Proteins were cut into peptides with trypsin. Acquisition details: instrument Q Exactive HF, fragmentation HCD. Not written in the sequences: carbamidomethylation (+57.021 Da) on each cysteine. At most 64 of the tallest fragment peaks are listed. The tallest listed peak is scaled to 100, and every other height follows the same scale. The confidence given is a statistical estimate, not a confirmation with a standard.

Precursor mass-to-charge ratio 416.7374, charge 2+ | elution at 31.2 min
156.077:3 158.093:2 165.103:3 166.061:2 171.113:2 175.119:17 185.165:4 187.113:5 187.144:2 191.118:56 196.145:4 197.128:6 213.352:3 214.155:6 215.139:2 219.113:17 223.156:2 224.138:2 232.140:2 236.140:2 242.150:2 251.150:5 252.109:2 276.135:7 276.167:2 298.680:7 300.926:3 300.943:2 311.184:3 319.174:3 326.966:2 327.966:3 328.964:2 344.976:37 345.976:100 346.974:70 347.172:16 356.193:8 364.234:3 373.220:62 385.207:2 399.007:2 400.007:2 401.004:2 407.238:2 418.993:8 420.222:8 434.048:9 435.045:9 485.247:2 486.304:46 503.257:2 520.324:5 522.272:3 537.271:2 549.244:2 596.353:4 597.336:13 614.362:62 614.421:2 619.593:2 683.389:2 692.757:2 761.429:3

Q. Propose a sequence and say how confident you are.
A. AFQIPTR, confident, 99%

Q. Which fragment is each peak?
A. 158.093 = y1-NH3, 175.119 = y1, 191.118 = a2, 214.155 = internal QI-CO, 219.113 = b2, 242.150 = internal QI, 276.135 = internal FQ, 276.167 = y2, 298.680 = y5-H2O++, 319.174 = a3, 347.172 = b3, 356.193 = y3-NH3, 373.220 = y3, 486.304 = y4, 596.353 = y5-H2O, 597.336 = y5-NH3, 614.362 = y5, 761.429 = y6

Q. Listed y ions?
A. y1, y2, y3, y4, y5 and y6.

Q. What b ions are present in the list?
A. b2 and b3.